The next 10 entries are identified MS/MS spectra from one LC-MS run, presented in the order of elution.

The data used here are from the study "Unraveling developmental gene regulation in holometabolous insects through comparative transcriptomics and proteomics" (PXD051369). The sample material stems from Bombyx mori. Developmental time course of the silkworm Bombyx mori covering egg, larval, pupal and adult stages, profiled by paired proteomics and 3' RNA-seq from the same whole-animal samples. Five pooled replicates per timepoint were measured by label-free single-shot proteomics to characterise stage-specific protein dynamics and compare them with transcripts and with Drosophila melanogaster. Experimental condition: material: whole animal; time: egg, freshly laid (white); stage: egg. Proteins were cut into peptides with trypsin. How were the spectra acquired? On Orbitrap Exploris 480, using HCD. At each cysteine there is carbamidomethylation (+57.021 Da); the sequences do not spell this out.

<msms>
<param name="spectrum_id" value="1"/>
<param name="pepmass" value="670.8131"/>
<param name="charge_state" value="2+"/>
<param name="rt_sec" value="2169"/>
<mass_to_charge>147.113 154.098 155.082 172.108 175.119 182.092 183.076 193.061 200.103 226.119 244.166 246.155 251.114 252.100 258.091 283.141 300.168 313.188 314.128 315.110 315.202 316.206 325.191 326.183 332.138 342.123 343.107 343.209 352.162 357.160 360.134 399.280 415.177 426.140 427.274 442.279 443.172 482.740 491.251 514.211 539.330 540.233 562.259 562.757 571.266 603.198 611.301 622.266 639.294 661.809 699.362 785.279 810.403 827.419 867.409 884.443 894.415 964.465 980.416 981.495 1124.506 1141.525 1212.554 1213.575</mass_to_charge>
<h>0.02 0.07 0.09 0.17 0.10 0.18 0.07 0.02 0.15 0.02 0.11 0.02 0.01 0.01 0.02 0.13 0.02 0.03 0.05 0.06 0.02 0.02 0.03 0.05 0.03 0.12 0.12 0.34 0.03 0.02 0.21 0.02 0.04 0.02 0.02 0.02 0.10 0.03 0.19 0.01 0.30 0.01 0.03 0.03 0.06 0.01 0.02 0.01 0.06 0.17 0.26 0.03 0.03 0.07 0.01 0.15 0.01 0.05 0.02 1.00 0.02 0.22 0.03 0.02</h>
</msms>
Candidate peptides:
#1 QACPGQCPVPAR (confidence 0.99)
Precursor error: -0.7 ppm
Order not fixed by the main ion series: none
Peaks accounted for: internal PG = 155.082; a2 = 172.108; y1 = 175.119; b2-H2O = 182.092; b2-NH3 = 183.076; b2 = 200.103; y2 = 246.155; internal CP = 258.091; internal PGQ = 283.141; internal CPG = 315.110; y3-NH3 = 326.183; a3 = 332.138; b3-H2O = 342.123; b3-NH3 = 343.107; y3 = 343.209; internal CPV = 357.160; b3 = 360.134; y4 = 442.279; internal CPGQ = 443.172; y9-NH3^2 = 482.740; y9^2 = 491.251; b5 = 514.211; y5 = 539.330; y10-NH3^2 = 562.757; y10^2 = 571.266; internal PGQCPV = 639.294; precursor-H2O^2 = 661.809; y6 = 699.362; b7-NH3 = 785.279; y7 = 827.419; y8-NH3 = 867.409; y8 = 884.443; y9-NH3 = 964.465; b9-H2O = 980.416; y9 = 981.495; y10-NH3 = 1124.506; y10 = 1141.525; y11 = 1212.554

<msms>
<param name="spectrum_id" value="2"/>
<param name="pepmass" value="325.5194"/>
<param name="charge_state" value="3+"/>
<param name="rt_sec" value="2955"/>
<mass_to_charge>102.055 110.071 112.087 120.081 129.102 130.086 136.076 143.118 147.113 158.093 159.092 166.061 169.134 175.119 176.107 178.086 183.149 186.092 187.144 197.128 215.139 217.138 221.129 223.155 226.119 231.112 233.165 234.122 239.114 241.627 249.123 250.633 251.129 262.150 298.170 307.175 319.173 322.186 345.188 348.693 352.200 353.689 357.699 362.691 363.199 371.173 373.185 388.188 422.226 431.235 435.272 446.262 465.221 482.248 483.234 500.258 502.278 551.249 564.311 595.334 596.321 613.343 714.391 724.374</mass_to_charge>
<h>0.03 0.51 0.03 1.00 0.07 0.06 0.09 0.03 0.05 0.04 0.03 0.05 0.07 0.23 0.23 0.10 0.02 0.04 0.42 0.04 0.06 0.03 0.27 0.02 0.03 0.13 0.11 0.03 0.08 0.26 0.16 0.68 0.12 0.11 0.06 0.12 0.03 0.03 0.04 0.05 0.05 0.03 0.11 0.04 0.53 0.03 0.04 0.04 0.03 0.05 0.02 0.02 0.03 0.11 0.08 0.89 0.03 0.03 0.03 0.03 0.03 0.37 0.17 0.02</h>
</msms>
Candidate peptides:
#1 IFTIHTSR (confidence 0.99)
Precursor error: +1.9 ppm
Taxon: Bombyx mori
Order not fixed by the main ion series: none
Peaks accounted for: Imm-H = 110.071; Imm-R-NH3 = 112.087; Imm-F = 120.081; y1-NH3 = 158.093; y1 = 175.119; internal TI-CO = 187.144; internal TI-H2O = 197.128; internal TI = 215.139; internal FT-CO = 221.129; internal FT-H2O = 231.112; a2 = 233.165; internal HT = 239.114; y4-H2O^2 = 241.627; internal FT = 249.123; y4^2 = 250.633; y2 = 262.150; y5-H2O^2 = 298.170; y5^2 = 307.175; y3-H2O = 345.188; y6-H2O^2 = 348.693; internal TIH = 352.200; y6^2 = 357.699; y3 = 363.199; y7-H2O^2 = 422.226; y7^2 = 431.235; y4-H2O = 482.248; y4-NH3 = 483.234; y4 = 500.258; y5-H2O = 595.334; y5-NH3 = 596.321; y5 = 613.343; y6 = 714.391

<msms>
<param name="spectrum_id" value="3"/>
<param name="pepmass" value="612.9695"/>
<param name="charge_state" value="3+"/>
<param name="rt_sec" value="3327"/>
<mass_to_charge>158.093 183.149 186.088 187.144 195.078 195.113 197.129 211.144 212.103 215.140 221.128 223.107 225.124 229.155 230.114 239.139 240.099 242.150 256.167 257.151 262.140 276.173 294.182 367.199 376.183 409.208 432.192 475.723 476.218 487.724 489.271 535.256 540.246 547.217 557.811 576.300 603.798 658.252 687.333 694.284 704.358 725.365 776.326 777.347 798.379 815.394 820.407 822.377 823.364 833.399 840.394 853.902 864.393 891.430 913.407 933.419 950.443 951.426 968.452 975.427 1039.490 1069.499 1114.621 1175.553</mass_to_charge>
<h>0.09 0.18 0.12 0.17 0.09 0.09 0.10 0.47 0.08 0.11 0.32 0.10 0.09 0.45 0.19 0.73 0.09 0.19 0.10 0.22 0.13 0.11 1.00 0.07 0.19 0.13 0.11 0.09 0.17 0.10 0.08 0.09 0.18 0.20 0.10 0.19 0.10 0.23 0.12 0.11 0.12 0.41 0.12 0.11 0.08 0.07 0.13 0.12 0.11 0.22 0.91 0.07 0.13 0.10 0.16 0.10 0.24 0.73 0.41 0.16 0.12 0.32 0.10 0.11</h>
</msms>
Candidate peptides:
#1 LQEYKDNIEQSLNDK (confidence 0.90)
Precursor error: -1.9 ppm
Taxon: Bombyx mori
Order not fixed by the main ion series: L1-Q2, E3-K5, D6-N7, D14-K15
Peaks accounted for: b2-NH3 = 225.124; b2 = 242.150; y2 = 262.140; y3 = 376.183; y4 = 489.271; y5 = 576.300; y6-NH3 = 687.333; y6 = 704.358; y13^2 = 798.379; y7-H2O = 815.394; y7 = 833.399; y14-NH3^2 = 853.902; b7 = 891.430; y10 = 1175.553

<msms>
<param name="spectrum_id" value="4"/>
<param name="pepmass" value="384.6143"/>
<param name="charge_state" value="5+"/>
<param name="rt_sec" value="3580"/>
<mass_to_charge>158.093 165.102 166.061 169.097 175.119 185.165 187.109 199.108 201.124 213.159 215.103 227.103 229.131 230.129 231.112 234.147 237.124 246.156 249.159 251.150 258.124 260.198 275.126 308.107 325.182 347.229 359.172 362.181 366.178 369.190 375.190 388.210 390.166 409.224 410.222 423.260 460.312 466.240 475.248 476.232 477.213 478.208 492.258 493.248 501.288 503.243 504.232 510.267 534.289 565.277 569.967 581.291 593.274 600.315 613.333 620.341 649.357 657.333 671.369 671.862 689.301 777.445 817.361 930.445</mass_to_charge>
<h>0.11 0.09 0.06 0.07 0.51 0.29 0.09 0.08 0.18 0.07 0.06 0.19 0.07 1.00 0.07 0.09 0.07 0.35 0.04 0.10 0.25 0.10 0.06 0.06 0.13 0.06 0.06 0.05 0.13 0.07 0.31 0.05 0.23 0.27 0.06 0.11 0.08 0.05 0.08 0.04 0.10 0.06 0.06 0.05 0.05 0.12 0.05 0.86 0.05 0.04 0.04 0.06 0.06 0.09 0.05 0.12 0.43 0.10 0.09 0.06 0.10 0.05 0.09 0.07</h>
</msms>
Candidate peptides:
#1 LVDLHHGEQLKPEYLK (confidence 0.90)
Precursor error: +2.0 ppm
Taxon: Bombyx mori
Order not fixed by the main ion series: L1-V2, D3-H5, H6-L10, P12-E13, L15-K16
Peaks accounted for: a2 = 185.165; b2 = 213.159; y2 = 260.198; y5^2 = 325.182; y3 = 423.260; y8-NH3^2 = 501.288; y4-H2O = 534.289; y5 = 649.357; y11^2 = 671.369; y6 = 777.445

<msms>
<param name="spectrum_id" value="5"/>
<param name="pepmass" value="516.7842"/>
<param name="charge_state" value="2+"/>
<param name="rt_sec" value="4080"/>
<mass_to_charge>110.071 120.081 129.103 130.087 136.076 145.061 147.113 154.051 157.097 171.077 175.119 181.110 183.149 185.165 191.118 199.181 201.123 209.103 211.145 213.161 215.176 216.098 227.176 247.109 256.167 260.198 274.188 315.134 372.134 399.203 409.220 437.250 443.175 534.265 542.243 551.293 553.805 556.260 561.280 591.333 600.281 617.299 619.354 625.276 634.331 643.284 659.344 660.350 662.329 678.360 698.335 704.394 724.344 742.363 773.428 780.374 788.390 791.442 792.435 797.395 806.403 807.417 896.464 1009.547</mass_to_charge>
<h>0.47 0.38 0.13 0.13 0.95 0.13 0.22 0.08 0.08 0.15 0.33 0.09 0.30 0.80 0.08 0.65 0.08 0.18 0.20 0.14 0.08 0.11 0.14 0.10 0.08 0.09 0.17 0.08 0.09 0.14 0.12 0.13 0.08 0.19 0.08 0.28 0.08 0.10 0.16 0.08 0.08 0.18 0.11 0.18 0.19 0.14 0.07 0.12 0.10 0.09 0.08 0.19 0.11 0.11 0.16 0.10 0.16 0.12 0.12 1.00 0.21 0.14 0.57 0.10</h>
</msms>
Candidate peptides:
#1 SGAISIEDIK (confidence 0.90)
Precursor error: +3.8 ppm
Taxon: Bombyx mori
Order not fixed by the main ion series: S1-G2, S5-D8
Peaks accounted for: y1-H2O = 129.103; y1-NH3 = 130.087; b2 = 145.061; y1 = 147.113; b3 = 216.098; y2 = 260.198; y6 = 704.394

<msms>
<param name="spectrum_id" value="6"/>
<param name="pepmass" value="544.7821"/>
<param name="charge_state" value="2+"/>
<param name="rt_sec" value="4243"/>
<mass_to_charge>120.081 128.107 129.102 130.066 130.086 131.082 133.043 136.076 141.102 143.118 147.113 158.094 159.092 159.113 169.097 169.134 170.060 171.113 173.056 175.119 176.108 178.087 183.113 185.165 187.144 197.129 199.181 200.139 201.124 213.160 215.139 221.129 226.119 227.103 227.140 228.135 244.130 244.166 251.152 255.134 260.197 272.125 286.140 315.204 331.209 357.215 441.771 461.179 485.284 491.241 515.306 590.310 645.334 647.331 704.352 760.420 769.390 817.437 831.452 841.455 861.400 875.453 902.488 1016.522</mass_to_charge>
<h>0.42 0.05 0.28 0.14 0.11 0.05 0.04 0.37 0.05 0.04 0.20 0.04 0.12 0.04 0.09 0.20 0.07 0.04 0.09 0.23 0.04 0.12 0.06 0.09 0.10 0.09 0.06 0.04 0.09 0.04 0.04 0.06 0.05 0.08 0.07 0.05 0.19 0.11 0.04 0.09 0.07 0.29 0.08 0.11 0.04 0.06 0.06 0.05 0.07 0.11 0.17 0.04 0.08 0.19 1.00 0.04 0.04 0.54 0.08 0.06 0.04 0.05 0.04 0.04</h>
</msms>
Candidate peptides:
#1 WAAFQPVNR (confidence 0.90)
Precursor error: -6.1 ppm
Taxon: Bombyx mori
Order not fixed by the main ion series: F4-Q5, P6-N8
Peaks accounted for: Imm-F = 120.081; y1-NH3 = 158.094; Imm-W = 159.092; y1 = 175.119; y4 = 485.284; y6 = 760.420; y7 = 831.452; y8 = 902.488

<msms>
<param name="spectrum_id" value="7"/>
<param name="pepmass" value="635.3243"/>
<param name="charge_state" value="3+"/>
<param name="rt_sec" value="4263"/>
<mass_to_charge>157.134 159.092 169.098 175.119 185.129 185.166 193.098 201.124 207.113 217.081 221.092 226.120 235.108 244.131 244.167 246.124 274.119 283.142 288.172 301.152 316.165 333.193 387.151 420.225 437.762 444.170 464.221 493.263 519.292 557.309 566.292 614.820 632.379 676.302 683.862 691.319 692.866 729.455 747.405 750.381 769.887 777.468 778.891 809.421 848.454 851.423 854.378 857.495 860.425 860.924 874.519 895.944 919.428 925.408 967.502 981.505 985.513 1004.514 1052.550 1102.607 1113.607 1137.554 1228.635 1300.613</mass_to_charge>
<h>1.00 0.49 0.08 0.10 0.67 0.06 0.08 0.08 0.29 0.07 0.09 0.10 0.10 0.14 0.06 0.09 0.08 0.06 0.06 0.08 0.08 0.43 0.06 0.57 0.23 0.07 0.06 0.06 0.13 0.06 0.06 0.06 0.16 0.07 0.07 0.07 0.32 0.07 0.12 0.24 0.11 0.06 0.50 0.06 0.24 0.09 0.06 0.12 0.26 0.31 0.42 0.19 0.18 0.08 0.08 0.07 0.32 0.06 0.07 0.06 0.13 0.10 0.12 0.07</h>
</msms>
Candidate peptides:
#1 IAYGDGVDKHTDLVSWK (confidence 0.99)
Precursor error: +1.8 ppm
Taxon: Bombyx mori
Order not fixed by the main ion series: G6-V7, W16-K17
Peaks accounted for: a2 = 157.134; Imm-W = 159.092; b2 = 185.129; internal YG-CO = 193.098; internal AY-CO = 207.113; internal TD = 217.081; internal YG = 221.092; internal AY = 235.108; internal DK = 244.131; internal SW-CO = 246.124; internal SW = 274.119; y2-NH3 = 316.165; y2 = 333.193; internal DGVD = 387.151; y3 = 420.225; y8^2 = 493.263; y4 = 519.292; y9^2 = 557.309; y10^2 = 614.820; y5 = 632.379; y12-H2O^2 = 683.862; y12^2 = 692.866; y6 = 747.405; y13^2 = 750.381; y14-H2O^2 = 769.887; y14^2 = 778.891; y7 = 848.454; y15-H2O^2 = 851.423; y15^2 = 860.425; y15^2 iso1 = 860.924; y16^2 = 895.944; y8-H2O = 967.502; y8 = 985.513; y9 = 1113.607; y10 = 1228.635

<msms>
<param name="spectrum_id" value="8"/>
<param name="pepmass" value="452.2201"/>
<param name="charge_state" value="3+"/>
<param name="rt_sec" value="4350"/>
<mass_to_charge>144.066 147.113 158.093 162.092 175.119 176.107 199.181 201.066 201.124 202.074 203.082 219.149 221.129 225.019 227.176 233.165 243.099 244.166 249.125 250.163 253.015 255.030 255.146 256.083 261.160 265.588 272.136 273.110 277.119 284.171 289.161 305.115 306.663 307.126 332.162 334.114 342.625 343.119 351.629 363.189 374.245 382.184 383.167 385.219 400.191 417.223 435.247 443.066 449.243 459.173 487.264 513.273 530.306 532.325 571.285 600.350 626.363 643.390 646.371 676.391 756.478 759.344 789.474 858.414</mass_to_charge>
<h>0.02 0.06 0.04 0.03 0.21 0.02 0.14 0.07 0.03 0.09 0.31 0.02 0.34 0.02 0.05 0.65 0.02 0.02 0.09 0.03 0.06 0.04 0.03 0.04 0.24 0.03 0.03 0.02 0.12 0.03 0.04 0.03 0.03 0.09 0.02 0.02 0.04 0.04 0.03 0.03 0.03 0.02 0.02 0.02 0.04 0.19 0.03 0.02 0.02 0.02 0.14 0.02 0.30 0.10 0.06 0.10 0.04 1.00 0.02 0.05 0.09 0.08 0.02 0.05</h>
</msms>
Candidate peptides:
#1 TFTFVGMGETHK (confidence 0.90)
Precursor error: -0.2 ppm
Taxon: Bombyx mori
Order not fixed by the main ion series: T1-F2, T3-F4, G6-M7, G8-E9
Peaks accounted for: y1 = 147.113; a2 = 221.129; b2 = 249.125; y2 = 284.171; b3-H2O = 332.162; y3 = 385.219; y5 = 571.285; y7 = 759.344; y8 = 858.414
Likely co-fragmented peptide: FILIQNR (2+, m/z 452.27): y1 = 175.119; b2 = 261.160; y2 = 289.161; b3 = 374.245; y3 = 417.223; y4 = 530.306; y5 = 643.390; y6 = 756.478

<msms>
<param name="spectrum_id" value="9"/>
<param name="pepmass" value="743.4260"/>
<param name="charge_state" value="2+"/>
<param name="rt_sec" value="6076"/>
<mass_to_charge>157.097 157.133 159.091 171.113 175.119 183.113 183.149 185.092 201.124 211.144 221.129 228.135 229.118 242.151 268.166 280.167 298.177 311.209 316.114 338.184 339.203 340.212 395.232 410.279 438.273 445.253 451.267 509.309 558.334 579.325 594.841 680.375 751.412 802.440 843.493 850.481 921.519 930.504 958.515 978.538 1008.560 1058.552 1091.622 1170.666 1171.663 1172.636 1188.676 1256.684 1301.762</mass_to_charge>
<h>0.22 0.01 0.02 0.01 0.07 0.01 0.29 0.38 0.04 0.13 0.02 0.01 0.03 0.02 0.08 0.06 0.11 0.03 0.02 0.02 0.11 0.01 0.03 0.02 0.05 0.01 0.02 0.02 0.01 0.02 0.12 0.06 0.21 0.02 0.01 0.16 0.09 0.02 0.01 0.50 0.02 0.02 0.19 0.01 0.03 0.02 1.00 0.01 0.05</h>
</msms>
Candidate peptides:
#1 SPIPLGAVATQLYR (confidence 0.99)
Precursor error: +1.6 ppm
Taxon: Bombyx mori
Order not fixed by the main ion series: S1-P2
Peaks accounted for: a2 = 157.097; internal LG = 171.113; y1 = 175.119; internal PI-CO = 183.149; b2 = 185.092; internal PI = 211.144; internal GAV = 228.135; internal QL = 242.151; internal PLG = 268.166; b3-H2O = 280.167; b3 = 298.177; y2 = 338.184; internal PLGA = 339.203; b4 = 395.232; internal PLGAV = 438.273; y3 = 451.267; internal PLGAVA = 509.309; y4 = 579.325; y11^2 = 594.841; y5 = 680.375; y6 = 751.412; y7 = 850.481; y8 = 921.519; y9 = 978.538; y10 = 1091.622; y11-H2O = 1170.666; y11 = 1188.676; y12 = 1301.762

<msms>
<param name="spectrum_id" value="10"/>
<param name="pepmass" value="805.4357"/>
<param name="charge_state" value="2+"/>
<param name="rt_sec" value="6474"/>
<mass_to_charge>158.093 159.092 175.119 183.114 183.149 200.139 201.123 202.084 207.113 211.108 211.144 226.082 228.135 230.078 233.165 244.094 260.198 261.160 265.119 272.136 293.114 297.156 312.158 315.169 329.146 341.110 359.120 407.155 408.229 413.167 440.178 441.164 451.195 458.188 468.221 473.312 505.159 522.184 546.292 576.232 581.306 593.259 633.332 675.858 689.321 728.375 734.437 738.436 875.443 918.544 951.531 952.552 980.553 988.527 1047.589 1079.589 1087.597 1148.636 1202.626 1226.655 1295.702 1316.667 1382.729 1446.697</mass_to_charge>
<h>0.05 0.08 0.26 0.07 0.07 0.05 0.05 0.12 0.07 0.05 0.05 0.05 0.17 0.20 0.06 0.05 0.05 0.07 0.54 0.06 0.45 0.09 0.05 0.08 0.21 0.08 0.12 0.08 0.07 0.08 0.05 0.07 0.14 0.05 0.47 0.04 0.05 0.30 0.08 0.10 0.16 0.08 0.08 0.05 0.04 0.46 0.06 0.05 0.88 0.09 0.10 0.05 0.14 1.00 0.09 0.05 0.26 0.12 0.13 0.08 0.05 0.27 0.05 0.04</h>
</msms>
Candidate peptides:
#1 LNSFTEIANFNVLK (confidence 0.90)
Precursor error: +3.5 ppm
Order not fixed by the main ion series: L1-N2, I7-F10, N11-V12, L13-K14
Peaks accounted for: a2 = 200.139; b2-NH3 = 211.108; b2 = 228.135; y2 = 260.198; b3-H2O = 297.156; b3 = 315.169; y4 = 473.312; y8 = 918.544; y9 = 1047.589; y10 = 1148.636; y11 = 1295.702; y12 = 1382.729